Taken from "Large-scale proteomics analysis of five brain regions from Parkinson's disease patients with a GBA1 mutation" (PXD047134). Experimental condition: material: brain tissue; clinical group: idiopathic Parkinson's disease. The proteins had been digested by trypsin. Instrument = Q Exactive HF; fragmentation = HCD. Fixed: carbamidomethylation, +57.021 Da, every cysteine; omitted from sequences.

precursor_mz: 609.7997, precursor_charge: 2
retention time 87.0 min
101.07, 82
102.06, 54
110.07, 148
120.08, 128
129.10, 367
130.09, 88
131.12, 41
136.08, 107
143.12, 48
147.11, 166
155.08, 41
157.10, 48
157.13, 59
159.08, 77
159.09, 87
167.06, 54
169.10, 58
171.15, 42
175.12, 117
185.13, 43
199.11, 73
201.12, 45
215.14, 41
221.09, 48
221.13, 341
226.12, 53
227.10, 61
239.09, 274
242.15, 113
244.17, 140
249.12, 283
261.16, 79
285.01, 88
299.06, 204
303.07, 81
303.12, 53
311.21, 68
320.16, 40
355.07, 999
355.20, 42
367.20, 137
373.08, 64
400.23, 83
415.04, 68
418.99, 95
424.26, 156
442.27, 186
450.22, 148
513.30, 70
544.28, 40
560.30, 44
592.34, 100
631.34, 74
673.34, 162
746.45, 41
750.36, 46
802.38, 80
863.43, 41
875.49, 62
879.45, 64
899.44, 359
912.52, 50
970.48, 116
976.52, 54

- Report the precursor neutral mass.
  The neutral mass is 1217.585 Da, from (m/z − 1.00728) × 2.

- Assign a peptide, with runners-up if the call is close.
  TFAPESWPQR [0.99]

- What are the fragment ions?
  175.12 = y_1, 400.23 = y_3, 673.34 = y_5, 802.38 = y_6, 899.44 = y_7, 450.22 = y_7++, 970.48 = y_8, 249.12 = b_2, 320.16 = b_3, 221.13 = a_2, 101.07 = imm. Q, 102.06 = imm. E, 120.08 = imm. F, 159.09 = imm. W

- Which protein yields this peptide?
  Reticulon-3 (RTN3, O95197), residues 779 to 788.